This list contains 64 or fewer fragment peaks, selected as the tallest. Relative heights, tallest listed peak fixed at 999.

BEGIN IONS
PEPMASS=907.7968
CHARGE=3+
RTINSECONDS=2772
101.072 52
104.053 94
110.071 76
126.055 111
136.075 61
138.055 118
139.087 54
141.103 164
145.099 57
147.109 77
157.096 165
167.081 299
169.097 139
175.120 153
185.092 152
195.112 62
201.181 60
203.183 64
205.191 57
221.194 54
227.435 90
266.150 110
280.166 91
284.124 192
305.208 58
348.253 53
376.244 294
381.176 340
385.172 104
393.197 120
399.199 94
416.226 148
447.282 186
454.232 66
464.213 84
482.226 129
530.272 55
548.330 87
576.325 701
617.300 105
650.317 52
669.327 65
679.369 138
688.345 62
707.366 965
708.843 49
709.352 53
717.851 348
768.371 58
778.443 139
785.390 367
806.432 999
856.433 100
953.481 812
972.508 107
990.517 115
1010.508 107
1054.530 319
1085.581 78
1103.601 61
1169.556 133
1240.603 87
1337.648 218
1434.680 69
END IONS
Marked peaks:
- 175.12: y_1
- 416.23: y_4
- 530.27: y_5
- 617.30: y_6
- 688.35: y_7
- 785.39: y_8
- 393.20: y_8²⁺
- 856.43: y_9
- 953.48: y_10
- 1054.53: y_11
- 1169.56: y_12
- 1240.60: y_13
- 1337.65: y_14
- 669.33: y_14²⁺
- 1434.68: y_15
- 717.85: y_15²⁺
- 376.24: b_1
- 447.28: b_2
- 576.33: b_3
- 707.37: b_4
- 806.43: b_5
- 990.52: b_7
- 1103.60: b_8
- 399.20: y_4-NH3
- 768.37: y_8-NH3
- 708.84: y_15-H2O²⁺
- 709.35: y_15-NH3²⁺
- 972.51: b_7-H2O
- 1085.58: b_8-H2O
- 348.25: a_1
- 548.33: a_3
- 778.44: a_5
- 141.10: int(PA-CO)
- 157.10: int(PS-CO)
- 167.08: int(PS-H2O)
- 169.10: int(PA)
- 185.09: int(PS)
- 195.11: int(PP)
- 266.15: int(PPA)
- 284.12: int(PAD)
- 381.18: int(PPAD)
- 385.17: int(PADT)
- 482.23: int(PPADT)
- 104.05: M immonium
Best hit: (+304.21)-AAEMVPSLPSPPADTPAPASNPSGR 0.99
Modifications: an iTRAQ 8-plex tag on the N-terminus
Formula: C110[13C]7H189N32[15N]O39S
Monoisotopic mass: 2720.3746 Da
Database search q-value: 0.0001
Neutral mass: 2720.369 Da

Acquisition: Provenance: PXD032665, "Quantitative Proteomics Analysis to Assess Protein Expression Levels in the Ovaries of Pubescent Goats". The sample material stems from Capra hircus. The digestion used trypsin. The data come from Q Exactive HF.